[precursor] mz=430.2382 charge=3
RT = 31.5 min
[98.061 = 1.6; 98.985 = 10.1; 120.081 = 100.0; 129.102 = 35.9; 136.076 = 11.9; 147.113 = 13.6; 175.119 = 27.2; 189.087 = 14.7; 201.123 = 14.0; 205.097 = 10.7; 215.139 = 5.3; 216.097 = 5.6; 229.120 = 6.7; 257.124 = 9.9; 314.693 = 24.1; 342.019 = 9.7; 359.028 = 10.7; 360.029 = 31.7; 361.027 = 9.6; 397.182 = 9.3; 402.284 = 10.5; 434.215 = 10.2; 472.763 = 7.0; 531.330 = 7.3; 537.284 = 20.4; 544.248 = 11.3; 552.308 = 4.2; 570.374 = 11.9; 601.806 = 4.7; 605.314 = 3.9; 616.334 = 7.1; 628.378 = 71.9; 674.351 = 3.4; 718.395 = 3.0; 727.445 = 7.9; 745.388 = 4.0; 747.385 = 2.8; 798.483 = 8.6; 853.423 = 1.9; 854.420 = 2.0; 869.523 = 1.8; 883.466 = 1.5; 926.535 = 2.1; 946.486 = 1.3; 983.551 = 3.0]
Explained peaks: 175.119 y1 | 402.284 y3 | 531.330 y4 | 628.378 y5 | 314.693 y5 2+ | 727.445 y6 | 798.483 y7 | 869.523 y8 | 926.535 y9 | 983.551 y10 | 205.097 b2 | 544.248 b7-H2O | 216.097 GTG internal | 257.124 GGAA internal | 120.081 immonium F
Suggested sequence: FGTGGAAVPEKVR (99%)
Mods: none
Formula: C57H93N17O17
Theoretical neutral mass: 1287.6935 Da
Precursor mass error: -0.6 ppm
Intensity explained: 52%
Bonds covered: 10 of 12
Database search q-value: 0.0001
Taxon: Mus musculus
Measured neutral mass: 1287.693 Da

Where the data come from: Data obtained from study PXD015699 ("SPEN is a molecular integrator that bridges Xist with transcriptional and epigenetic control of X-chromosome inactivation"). The origin of the sample is Mus musculus. The sample: material: nuclear extract; extract: GFP-trap immunoprecipitate. Digestion was done with trypsin. Spectra were recorded on Q Exactive HF-X using HCD fragmentation.